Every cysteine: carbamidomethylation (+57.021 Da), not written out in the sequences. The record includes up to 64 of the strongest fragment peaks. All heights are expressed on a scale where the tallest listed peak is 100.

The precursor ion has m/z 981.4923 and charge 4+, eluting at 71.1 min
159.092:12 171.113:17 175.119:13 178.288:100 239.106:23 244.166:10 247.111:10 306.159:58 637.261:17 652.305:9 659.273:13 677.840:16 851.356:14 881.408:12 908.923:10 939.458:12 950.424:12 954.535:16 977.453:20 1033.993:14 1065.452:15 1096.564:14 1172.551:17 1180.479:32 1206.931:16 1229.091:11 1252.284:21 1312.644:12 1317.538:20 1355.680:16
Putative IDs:
  AVGYEGNAHVTIAALIEFIHTATLLHDDVVDESDMR [90%]
Monoisotopic mass: 3921.9207 Da
Cleavages seen: 13 of 35
Protein match: Octaprenyl diphosphate synthase (ispB, P0AD57)
Assigned peaks: 306.159 = y2, 1180.479 = y10, 977.453 = y17(2+), 1317.538 = y11, 171.113 = b2, 637.261 = y5, 677.840 = b14(2+), 1065.452 = y9, 851.356 = y7, 1033.993 = y18(2+), 175.119 = y1, 659.273 = y11(2+), 950.424 = y8, 908.923 = y16(2+)

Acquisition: The sample under study is from Escherichia coli. Sample conditions: run type: fraction series; strain: K12; material: affinity pull-down eluate from cell lysate; genotype: SPA-tagged nusG; treatment: anti-FLAG pull-down, bait NusG; extract: sulfo-SDA crosslinked tryptic peptides, peptide size exclusion fraction; fraction: SEC fraction 05. Proteolytic enzyme: trypsin. Recorded on Orbitrap Fusion Lumos.